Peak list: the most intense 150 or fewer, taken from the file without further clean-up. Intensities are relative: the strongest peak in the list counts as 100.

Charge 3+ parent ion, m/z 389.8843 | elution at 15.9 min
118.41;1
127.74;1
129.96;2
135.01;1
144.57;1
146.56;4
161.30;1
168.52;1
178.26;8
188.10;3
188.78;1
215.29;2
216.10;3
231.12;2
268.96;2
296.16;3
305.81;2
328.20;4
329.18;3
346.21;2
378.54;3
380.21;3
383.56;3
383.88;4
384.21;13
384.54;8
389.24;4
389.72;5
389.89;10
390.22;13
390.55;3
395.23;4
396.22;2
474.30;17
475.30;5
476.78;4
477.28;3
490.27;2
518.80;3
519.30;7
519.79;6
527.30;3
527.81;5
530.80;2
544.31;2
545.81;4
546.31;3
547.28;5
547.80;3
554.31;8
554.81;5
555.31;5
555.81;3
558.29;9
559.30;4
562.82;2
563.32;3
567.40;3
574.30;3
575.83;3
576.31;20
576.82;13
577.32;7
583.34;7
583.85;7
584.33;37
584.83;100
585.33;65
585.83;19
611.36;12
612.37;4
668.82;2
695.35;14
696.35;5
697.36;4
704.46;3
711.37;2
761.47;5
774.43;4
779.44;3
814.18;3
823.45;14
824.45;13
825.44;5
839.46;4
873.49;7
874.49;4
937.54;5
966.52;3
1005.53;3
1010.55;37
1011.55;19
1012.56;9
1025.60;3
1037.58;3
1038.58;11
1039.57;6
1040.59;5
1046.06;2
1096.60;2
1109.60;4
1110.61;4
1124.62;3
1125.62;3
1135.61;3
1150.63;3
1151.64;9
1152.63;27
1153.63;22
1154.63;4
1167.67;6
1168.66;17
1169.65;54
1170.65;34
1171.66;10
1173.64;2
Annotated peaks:
711.37,y5
839.46,y6 +K
476.78,y7²⁺ +I
527.30,y8²⁺ +T
296.16,z2 +HR
395.23,z3 +V
695.35,z5 +HY
823.45,z6 +K
1037.58,z8 +TI
519.30,z8²⁺
216.10,b2 +NT
329.18,b3 +I
346.21,c3 +NTI
474.30,c4 +K
611.36,c5 +H
774.43,c6 +Y
873.49,c7 +V
1010.55,c8 +H
559.30,z4+H
824.45,z6+H
937.54,z7+H
1038.58,z8+H
188.10,a2
383.88,p-H2O³⁺
384.21,p-NH3³⁺
389.89,p³⁺
584.33,p²⁺
384.54,p-NH3³⁺ 13C
390.22,p³⁺ 13C
475.30,c4 13C
477.28,y7²⁺ 13C
612.37,c5 13C
696.35,z5 13C
1011.55,c8 13C
1012.56,c8 13C2
Leading candidate: NTIKHYVHR (99%)
Modifications: none
Elemental formula: C52H82N18O13
Theoretical neutral mass: 1166.6309 Da
Explained intensity: 33%
Backbone bonds with an ion: 8 of 8
Source protein: Probable ATP-dependent RNA helicase DDX27 (DDX27, Q96GQ7)
Protein's organism: Homo sapiens
Observed mass: 1166.631 Da
Stretches of unproven order: none

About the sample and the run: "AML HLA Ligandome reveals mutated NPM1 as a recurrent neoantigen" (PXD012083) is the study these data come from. The sample material stems from Homo sapiens. Sample details: clinical group: acute myeloid leukemia; extract: HLA-bound peptides (immunoprecipitation). Sample preparation did not include digestion with a protease. Fragmentation: EThcD.